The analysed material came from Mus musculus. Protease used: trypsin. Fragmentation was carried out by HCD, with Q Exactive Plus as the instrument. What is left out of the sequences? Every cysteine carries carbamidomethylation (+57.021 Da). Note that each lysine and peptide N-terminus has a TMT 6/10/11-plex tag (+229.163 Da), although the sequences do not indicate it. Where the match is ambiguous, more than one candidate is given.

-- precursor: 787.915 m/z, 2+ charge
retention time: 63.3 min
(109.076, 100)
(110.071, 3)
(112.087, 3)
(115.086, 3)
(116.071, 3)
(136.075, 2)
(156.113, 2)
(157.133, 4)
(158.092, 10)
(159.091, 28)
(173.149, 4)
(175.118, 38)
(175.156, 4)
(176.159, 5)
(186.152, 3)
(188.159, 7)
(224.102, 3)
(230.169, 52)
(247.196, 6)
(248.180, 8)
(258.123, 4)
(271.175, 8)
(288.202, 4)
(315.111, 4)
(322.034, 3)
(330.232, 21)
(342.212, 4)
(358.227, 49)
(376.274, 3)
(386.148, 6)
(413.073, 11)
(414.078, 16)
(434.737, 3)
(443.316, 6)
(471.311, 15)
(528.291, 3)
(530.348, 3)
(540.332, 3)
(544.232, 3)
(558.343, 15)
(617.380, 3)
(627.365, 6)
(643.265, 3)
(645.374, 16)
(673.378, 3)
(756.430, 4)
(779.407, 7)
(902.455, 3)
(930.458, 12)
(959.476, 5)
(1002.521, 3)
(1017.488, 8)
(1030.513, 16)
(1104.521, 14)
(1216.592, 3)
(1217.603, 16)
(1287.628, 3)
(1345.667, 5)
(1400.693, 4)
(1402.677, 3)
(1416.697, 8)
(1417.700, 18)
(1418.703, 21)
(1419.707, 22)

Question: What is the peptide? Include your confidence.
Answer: QLSSPCGAWALR, confident

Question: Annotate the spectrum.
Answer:
y1+ +R 175.12
y2+ +L 288.20
y6+ 673.38
y8+ +PC 930.46
y9+ +S 1017.49
y10+ +S 1104.52
y11+ +L 1217.60
b1+ +Q 358.23
b2+ +L 471.31
b3+ +S 558.34
b4+ +S 645.37
b6+ +PC 902.46
b7+ +G 959.48
b8+ +A 1030.51
b9+ +W 1216.59
b10+ +A 1287.63
y1-NH3+ 158.09
y2-NH3+ 271.18
y3-NH3+ 342.21
y4-NH3+ 528.29
b3-H2O+ 540.33
b4-H2O+ 627.37
a1+ 330.23
a2+ 443.32
a3+ 530.35
a4+ 617.38
a8+ 1002.52
prec-NH3++ 779.41
int. AW 258.12
int. PCG 315.11
int. PCGA 386.15
int. PCGAWA 643.27
imm R-NH3 112.09
imm W 159.09
tag ion 230.17

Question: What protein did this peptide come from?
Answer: Neurobeachin-like protein 2 (Nbeal2, Q6ZQA0), residues 1797 to 1808.